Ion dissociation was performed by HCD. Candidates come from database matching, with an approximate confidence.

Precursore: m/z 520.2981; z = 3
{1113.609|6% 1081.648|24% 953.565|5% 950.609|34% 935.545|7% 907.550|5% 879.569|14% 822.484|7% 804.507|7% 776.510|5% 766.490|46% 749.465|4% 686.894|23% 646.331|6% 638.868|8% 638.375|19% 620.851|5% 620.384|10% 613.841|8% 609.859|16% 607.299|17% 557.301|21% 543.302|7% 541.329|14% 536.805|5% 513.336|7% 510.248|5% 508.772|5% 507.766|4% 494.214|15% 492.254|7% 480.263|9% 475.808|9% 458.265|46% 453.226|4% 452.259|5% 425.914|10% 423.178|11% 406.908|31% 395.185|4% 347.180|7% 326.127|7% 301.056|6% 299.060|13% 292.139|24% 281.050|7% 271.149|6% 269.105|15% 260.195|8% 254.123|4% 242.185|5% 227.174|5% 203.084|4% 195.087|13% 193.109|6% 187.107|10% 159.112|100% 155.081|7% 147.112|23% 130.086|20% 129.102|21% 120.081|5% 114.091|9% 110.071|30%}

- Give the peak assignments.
  147.112 = y(1), 260.195 = y(2), 513.336 = y(5), 766.490 = y(7), 879.569 = y(8), 950.609 = y(9), 475.808 = y(9)++, 1081.648 = y(10), 541.329 = y(10)++, 609.859 = y(11)++, 425.914 = y(12)+++, 686.894 = y(13)++, 458.265 = y(13)+++, 187.107 = b(2), 129.102 = y(1)-H2O, 130.086 = y(1)-NH3, 242.185 = y(2)-H2O, 749.465 = y(7)-NH3, 159.112 = a(2), 155.081 = PG internal, 195.087 = GH internal, 203.084 = MA internal, 269.105 = HM internal, 292.139 = PGH internal, 326.127 = GHM internal, 423.178 = PGHM internal, 453.226 = HMAL internal, 494.214 = PGHMA internal, 607.299 = PGHMAL internal, 620.384 = PRPGVI internal, 110.071 = H immonium

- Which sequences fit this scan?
  SVPGHMALPRPGVIK, 99%